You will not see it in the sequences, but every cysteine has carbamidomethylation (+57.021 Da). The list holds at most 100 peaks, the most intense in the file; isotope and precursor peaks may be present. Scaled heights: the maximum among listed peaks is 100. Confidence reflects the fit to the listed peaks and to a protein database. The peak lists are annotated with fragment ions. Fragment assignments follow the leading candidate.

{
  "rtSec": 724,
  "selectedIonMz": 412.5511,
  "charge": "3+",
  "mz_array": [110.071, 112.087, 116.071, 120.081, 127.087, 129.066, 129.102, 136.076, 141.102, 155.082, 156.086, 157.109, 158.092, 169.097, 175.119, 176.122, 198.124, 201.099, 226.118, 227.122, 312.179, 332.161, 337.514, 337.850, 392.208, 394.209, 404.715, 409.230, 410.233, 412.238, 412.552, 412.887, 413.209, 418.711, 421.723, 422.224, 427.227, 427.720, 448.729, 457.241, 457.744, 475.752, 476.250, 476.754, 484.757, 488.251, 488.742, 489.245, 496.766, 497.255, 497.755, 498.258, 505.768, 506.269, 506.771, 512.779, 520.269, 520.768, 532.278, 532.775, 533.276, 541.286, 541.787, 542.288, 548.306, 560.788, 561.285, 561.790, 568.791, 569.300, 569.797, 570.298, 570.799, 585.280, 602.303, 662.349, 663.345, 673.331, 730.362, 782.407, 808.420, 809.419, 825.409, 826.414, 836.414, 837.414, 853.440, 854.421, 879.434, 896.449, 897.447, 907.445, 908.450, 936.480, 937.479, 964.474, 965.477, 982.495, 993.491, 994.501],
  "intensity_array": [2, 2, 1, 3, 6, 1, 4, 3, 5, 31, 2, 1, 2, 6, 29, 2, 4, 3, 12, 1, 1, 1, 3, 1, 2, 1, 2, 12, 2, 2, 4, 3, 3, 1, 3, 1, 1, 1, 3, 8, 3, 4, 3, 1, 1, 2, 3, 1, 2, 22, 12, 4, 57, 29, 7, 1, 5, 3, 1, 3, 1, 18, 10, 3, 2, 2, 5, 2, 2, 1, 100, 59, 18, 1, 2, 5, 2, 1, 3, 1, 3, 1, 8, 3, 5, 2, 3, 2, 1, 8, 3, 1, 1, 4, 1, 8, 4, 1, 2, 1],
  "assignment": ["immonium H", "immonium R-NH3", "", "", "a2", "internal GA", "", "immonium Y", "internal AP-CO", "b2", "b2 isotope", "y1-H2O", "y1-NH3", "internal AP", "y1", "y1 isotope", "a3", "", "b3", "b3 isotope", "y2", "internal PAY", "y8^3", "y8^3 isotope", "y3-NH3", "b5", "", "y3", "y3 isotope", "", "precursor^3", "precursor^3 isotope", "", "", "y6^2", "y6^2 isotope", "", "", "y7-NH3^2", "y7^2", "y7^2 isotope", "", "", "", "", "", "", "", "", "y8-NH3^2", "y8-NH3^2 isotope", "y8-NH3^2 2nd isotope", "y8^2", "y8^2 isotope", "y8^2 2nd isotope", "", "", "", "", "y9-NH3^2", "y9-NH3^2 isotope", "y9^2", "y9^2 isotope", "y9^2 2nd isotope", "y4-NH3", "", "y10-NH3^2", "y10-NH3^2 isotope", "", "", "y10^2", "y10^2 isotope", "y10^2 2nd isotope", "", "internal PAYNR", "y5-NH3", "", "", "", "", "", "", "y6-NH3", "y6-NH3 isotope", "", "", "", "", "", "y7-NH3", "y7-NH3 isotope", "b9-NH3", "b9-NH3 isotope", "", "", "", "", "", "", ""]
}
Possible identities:
  PGAPAYNRPHR	99%
Modified residues: none
Formula: C54H82N20O14
Neutral mass: 1234.631 Da
Residues the ladder does not order: Y6-R8

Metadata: Experimental condition: run type: standard. The method of fragmentation was HCD. No biological sample was used; the peptides were synthesised.